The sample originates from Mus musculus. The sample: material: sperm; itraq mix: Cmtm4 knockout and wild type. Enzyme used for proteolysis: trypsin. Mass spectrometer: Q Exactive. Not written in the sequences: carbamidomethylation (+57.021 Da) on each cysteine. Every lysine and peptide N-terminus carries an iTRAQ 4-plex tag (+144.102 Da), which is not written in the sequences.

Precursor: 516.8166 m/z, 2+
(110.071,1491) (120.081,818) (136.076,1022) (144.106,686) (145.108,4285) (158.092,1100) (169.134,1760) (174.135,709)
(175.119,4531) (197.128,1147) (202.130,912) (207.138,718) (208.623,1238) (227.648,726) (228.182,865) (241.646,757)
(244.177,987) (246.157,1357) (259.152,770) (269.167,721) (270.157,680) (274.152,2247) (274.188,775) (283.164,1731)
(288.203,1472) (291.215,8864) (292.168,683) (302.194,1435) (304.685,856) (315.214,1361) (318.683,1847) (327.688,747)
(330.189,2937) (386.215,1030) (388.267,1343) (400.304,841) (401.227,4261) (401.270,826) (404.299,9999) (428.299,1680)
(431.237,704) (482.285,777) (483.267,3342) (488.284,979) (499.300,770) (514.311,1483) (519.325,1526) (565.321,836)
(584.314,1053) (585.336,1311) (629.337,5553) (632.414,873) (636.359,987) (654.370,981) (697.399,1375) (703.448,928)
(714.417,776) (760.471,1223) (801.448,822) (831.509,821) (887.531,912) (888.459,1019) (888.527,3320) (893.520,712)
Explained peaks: cleaved tag at 145.108 | a1 at 174.135 | b1 at 202.130 | b2 at 259.152 | y1-NH3 at 274.188 | y1 at 291.215 | a3 at 302.194 | b3 at 330.189 | b4 at 401.227 | y2 at 404.299 | b5 at 514.311 | y3 at 519.325 | b6 at 629.337 | y4 at 632.414 | y5 at 703.448 | y7 at 831.509
Best candidate: GGAALDLK
Chance of being right: 0.99
Error: -3.1 ppm
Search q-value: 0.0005
Protein: Dynein axonemal heavy chain 8 (Dnah8, Q91XQ0)
Measured neutral mass: 1031.619 Da